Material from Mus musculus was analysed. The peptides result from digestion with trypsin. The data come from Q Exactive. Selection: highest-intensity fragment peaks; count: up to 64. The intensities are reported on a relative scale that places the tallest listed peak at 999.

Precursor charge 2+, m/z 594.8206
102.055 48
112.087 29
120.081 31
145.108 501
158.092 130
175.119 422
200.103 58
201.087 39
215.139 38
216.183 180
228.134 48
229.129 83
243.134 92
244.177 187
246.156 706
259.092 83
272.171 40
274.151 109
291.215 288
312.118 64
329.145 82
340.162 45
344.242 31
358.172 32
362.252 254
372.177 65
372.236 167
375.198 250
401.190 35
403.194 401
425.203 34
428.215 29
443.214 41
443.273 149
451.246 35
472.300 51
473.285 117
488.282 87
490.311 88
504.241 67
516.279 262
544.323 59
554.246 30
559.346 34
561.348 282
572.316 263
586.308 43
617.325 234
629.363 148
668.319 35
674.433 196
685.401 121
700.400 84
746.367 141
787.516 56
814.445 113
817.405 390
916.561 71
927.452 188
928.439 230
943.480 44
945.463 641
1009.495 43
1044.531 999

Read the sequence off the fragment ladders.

Taking the precursor at m/z 594.8206 with its charge of 2+, we get a neutral mass of 1187.627 Da.

The y ladder begins at 19.018 (water plus a proton) and is read from the C-terminus:
y1 175.119: +156.101 = R
y2 246.156: +71.037 = A
y3 375.198: +129.042 = E
y4 504.241: +129.043 = E
y5 617.325: +113.084 = L/I
y6 746.367: +129.042 = E
y7 817.405: +71.038 = A
y8 945.463: +128.058 = Q
What remains between the final y ion and the whole peptide (MH+)? 243.17 = V with the terminal +144.10

b ladder (N-terminus first), start = proton (1.007):
b1 244.177: +243.170 = V with the terminal +144.10
b2 372.236: +128.059 = Q
b3 443.273: +71.037 = A
b4 572.316: +129.043 = E
b5 685.401: +113.085 = L/I
b6 814.445: +129.044 = E
b7 943.480: +129.035 = E
Subtract the last b ion from the whole peptide (MH+, less water): 227.14 = possibly A + R, or L/I + N, or Q + V (order not shown)

For the matched peptide, [iTRAQ4plex]-VQAELEEAR, the calculated mass is 1187.627 Da. These steps cannot tell L from I.

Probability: 0.99
Fragment matches:
102.055: Imm-E
112.087: Imm-R-17
145.108: tag ion
158.092: y1-17
175.119: y1
200.103: int QA
201.087: int AE
215.139: int EL-28
216.183: a1
229.129: y2-17
243.134: int EL
244.177: b1
246.156: y2
259.092: int EE
329.145: int QAE
344.242: a2
358.172: y3-17
372.177: int ELE
372.236: b2
375.198: y3
443.214: int AELE
443.273: b3
504.241: y4
544.323: a4
572.316: b4
586.308: precursor-17(2+)
617.325: y5
685.401: b5
746.367: y6
814.445: b6
817.405: y7
927.452: y8-18
928.439: y8-17
943.480: b7
945.463: y8